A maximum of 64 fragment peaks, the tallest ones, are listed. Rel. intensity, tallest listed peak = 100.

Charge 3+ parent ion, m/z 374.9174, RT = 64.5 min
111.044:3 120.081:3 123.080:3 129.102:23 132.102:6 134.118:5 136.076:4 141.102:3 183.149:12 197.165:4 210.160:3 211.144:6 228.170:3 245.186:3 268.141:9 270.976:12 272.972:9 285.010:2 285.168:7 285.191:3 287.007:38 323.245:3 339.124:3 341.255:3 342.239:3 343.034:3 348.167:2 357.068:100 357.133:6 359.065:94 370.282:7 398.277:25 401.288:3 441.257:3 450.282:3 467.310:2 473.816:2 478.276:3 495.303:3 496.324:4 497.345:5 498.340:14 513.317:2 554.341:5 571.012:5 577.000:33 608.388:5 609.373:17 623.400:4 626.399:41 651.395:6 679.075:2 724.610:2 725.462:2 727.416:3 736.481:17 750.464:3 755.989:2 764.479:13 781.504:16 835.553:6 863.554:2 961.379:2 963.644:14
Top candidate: KVLGVQRPLL [secure, 99%]
Formula: C52H95N15O12
Share of listed intensity explained: 27%
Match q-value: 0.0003
Neutral mass: 1121.730 Da
Marked peaks: 132.102 -> y1, 210.160 -> b2-H2O, 211.144 -> b2-NH3, 228.170 -> b2, 245.186 -> y2, 323.245 -> b3-H2O, 341.255 -> b3, 342.239 -> y3, 370.282 -> a4, 398.277 -> b4, 441.257 -> int(GVQR), 495.303 -> int(QRPL), 496.324 -> b9²⁺, 497.345 -> b5, 498.340 -> y4, 609.373 -> y5-NH3, 626.399 -> y5, 725.462 -> y6, 764.479 -> b7-NH3, 781.504 -> b7

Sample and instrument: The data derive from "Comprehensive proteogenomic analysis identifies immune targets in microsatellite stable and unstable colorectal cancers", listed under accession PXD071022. Material from Homo sapiens was analysed. Recorded for this sample: material: primary tumor tissue (colon); clinical group: colorectal adenocarcinoma; extract: HLA class I peptides (W6/32 immunoprecipitation). The spectra come from peptides that were not subjected to protease digestion. Acquisition instrument: Orbitrap Ascend.